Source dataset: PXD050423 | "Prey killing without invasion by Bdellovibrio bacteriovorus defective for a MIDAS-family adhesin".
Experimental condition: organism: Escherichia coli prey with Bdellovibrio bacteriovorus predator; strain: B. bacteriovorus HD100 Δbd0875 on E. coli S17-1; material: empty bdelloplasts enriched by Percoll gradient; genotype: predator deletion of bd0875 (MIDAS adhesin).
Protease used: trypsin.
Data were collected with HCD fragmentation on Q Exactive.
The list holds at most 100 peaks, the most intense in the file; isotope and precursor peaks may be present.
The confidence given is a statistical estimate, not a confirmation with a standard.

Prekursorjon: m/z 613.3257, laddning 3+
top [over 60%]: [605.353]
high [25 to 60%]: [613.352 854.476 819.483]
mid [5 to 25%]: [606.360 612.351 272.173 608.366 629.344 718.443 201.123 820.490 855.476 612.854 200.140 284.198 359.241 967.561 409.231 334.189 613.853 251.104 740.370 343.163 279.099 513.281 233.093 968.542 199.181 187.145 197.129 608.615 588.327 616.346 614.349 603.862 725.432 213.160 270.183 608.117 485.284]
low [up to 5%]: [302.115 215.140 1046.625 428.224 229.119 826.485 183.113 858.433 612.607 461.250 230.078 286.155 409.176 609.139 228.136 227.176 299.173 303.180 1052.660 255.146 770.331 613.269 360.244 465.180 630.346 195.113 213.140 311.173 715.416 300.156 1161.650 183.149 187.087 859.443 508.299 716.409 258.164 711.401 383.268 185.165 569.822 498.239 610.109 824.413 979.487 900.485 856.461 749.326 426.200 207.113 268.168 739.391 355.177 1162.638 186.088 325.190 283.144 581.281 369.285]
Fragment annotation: 272.173 = y2 +PR; 409.231 = y3 +H; 508.299 = y4 +V; 605.353 = y5 +P; 303.180 = y5++; 718.443 = y6 +I; 819.483 = y7 +T; 1046.625 = y9 +NI; 1161.650 = y10 +D; 279.099 = b2 +YD; 465.180 = b3 +W; 255.146 = y2-NH3; 588.327 = y5-NH3; 629.344 = y11-NH3++; 251.104 = a2; 334.189 = internal PVH; 343.163 = internal LDN; 606.360 = y5 M+1; 820.490 = y7 M+1
Possible identities:
1. YDWVLDNITIPVHPR [high, 99%]
PTMs: none
Elemental formula: C86H128N22O23
Mass error: +1.6 ppm
Share of listed intensity explained: 37%
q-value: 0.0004
Neutral mass: 1836.955 Da
Cleavage: one end was not made by the enzyme